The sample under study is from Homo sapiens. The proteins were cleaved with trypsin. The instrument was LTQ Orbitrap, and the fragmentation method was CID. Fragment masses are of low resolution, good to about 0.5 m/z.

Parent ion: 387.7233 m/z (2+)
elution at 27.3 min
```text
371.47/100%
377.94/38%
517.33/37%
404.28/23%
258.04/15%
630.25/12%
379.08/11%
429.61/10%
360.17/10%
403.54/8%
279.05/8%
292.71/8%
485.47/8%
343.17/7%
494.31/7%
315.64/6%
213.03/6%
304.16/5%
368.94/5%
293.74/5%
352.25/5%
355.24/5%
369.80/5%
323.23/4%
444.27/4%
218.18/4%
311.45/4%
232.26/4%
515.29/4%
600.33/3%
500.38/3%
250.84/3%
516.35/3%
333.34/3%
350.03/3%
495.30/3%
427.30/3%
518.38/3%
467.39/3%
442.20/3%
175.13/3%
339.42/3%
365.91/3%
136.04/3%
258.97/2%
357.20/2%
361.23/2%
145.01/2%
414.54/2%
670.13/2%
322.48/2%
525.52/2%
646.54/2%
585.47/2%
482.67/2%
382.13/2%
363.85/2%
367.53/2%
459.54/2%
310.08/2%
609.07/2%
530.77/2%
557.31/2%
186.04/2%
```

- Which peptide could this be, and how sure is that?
  SGLIADAK, 98%

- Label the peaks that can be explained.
  b2	145.01
y2	218.18
b3	258.04
y3	333.34
b4	371.47
y4	404.28
b5	442.20
y5	517.33
y5 isotope	518.38
b6	557.31
y6	630.25

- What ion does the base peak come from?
  m/z 371.47, ion b4, the first 4 residues (SGLI), charge 1+.

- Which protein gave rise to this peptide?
  Proteasome subunit alpha type-5 (PSMA5, P28066), residues 79 to 86.

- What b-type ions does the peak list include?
  b2, b3, b4, b5 and b6.

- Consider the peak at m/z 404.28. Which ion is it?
  That peak, m/z 404.28, is y4: the last 4 residues (ADAK), charge 1+.